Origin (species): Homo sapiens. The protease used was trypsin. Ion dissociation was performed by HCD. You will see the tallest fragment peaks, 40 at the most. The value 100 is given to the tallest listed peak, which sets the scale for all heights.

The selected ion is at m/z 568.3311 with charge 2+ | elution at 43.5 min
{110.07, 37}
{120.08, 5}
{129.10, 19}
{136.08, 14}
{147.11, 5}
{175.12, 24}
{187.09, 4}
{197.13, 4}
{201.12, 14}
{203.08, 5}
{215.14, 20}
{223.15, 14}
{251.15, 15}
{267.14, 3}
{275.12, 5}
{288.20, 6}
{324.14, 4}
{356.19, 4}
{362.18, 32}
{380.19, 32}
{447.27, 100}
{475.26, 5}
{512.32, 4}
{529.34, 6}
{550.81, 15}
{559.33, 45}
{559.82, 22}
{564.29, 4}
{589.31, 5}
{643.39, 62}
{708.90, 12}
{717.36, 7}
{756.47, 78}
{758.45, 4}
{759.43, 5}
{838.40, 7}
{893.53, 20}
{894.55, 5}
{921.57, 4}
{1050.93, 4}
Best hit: Q(deam)LHLNQLIR (confident)
Modifications: deamidation on Q1 | Chemical formula: C50H86N16O14 | Precursor error: -2.9 ppm | Matched intensity: 78% | Source protein: DNA replication licensing factor MCM2 (MCM2, P49736) | Residues the ladder does not order: Q1-L2, Q6-L7
Peaks accounted for: 447.27 -> y7++ | 756.47 -> y6 | 643.39 -> y5 | 559.33 -> prec-H2O++ | 110.07 -> imm(H) | 380.19 -> b3 | 362.18 -> b3-H2O | 175.12 -> y1 | 559.82 -> prec-NH3++ | 215.14 -> a2 | 893.53 -> y7 | 251.15 -> internal LH | 223.15 -> internal LH-CO | 288.20 -> y2 | 529.34 -> y4 | 589.31 -> b5-H2O | 475.26 -> b4-H2O | 512.32 -> y4-NH3 | 356.19 -> internal LNQ